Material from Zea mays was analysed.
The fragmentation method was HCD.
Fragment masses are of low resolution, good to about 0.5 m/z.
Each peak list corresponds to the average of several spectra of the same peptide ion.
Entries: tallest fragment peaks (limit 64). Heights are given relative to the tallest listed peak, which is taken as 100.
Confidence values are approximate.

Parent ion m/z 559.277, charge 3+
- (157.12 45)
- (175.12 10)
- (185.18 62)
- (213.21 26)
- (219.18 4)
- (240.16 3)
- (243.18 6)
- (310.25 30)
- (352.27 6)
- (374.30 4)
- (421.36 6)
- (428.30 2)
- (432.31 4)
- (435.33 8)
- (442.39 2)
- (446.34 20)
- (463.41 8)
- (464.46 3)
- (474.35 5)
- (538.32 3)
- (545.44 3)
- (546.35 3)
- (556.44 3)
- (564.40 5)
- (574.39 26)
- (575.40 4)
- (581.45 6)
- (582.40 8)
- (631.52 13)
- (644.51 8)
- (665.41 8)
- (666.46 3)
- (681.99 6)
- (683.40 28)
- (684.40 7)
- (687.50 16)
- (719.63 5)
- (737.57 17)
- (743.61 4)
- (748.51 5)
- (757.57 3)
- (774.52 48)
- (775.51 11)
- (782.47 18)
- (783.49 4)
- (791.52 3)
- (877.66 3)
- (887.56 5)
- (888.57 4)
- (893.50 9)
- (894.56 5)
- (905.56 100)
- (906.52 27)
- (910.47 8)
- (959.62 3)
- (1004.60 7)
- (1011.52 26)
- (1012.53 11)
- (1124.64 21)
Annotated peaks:
y(2) +YK 310.25
y(5) +EDE 683.40
y(6) +V 782.47
y(7) +Q 910.47
y(8) +T 1011.52
y(9) +L 1124.64
y(10)++ +H 631.52
y(11)++ +T 681.99
b(2) +AL 185.18
b(6) 665.41
y(7)-NH3 893.50
y(12)-H2O++ 737.57
b(7)-H2O 748.51
a(2) 157.12
b(6) isotope 666.46
y(5) isotope 684.40
y(6) isotope 783.49
y(8) isotope 1012.53
Plausible peptides:
1. ALETHLTQVEDEYK 0.99
Modifications: none
Intensity explained: 43%
Residues whose order the peaks leave open: A1-L2, E10-E12, Y13-K14